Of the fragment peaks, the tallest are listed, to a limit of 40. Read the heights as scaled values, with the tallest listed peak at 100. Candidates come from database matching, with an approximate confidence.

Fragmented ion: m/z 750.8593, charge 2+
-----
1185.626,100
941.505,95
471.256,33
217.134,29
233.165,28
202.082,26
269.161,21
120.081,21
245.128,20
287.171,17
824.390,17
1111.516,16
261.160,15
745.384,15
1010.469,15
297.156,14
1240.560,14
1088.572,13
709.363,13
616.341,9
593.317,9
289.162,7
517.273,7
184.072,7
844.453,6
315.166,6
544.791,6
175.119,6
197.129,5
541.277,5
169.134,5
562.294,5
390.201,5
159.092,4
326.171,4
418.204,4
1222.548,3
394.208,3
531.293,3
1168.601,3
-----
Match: FLETWDFTNATR
Estimated confidence: 99%
Other possibilities: none
Chemical formula: C69H97N17O21 | Theoretical neutral mass: 1499.7045 Da | Explained intensity: 25% | Bond coverage: 7 of 11 | Organism: Synechocystis sp. | Neutral mass: 1499.704 Da | Order not fixed by the main ion series: F1-L2, T8-T11
Peak assignments:
233.165: a2
120.081: imm F
824.390: y7
1111.516: y9
261.160: b2
1010.469: y8
1240.560: y10
709.363: y6
175.119: y1
562.294: y5
390.201: b3
159.092: imm W
1222.548: y10-H2O
Further peaks fit a co-eluting peptide: GGSLPFPVEVVENR, 2+, precursor 750.40. Ions: b3 202.082, y2 289.162, b4 315.166, y3 418.204, y4 517.273, y5 616.341, y6 745.384, y7 844.453, y8 941.505, y9 1088.572, y10 1185.626

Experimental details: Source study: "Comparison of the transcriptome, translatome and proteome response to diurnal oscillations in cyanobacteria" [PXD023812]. Sampled organism(s): Synechocystis sp. PCC 6803 substr. GT-I. Experimental condition: strain: PCC 6803 substrain GT-I; material: cells; medium: BG-11; setting: turbidostat photobioreactor, artificial day-night light regime, 7% CO2. Proteolysis: trypsin. How were the spectra acquired? On Q Exactive HF, using HCD.